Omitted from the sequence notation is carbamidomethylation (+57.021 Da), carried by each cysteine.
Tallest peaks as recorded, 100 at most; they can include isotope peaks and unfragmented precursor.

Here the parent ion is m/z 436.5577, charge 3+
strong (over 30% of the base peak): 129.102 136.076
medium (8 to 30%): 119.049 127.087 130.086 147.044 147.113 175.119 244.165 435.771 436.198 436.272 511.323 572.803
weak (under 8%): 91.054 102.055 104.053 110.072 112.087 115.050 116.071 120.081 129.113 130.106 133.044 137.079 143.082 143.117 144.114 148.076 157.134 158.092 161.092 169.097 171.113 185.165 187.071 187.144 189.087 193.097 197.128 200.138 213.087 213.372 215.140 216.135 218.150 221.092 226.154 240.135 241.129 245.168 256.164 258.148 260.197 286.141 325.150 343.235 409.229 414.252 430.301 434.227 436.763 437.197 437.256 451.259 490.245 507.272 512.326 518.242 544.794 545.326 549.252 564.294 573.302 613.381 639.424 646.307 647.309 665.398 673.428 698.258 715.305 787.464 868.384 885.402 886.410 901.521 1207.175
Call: YGGENNKDGLIK (prob. 0.99)
Calculated mass: 1306.6517 Da
Mass error: -0.4 ppm
Matched intensity: 48%
Bond coverage: 10 of 11
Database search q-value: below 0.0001
Protein: Thioredoxin domain-containing protein (DPMN_031692, A0A9D4M3L0)
Taxon: Dreissena polymorpha
What each peak is:
ion	m/z
y1	147.11
y2	260.20
y3²⁺	187.14
y4	430.30
y5	545.33
y6	673.43
y7	787.46
y8	901.52
y8²⁺	451.26
y11²⁺	572.80
b2	221.09
y1-H2O	129.10
y1-NH3	130.09
y9-NH3²⁺	507.27
y11-NH3²⁺	564.29
a2	193.10
int GG	115.05
int GL-CO	143.12
int GL	171.11
int GE	187.07
int DGL	286.14
imm(E)	102.06
imm(Y)	136.08
y1-H2O isotope	130.11
imm(Y) isotope	137.08
y11²⁺ isotope	573.30

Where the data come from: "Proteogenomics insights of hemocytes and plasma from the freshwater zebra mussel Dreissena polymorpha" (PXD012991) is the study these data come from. The sample was prepared from Dreissena polymorpha. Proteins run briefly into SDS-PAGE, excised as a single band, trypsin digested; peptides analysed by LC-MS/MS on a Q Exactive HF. Proteins were digested with trypsin.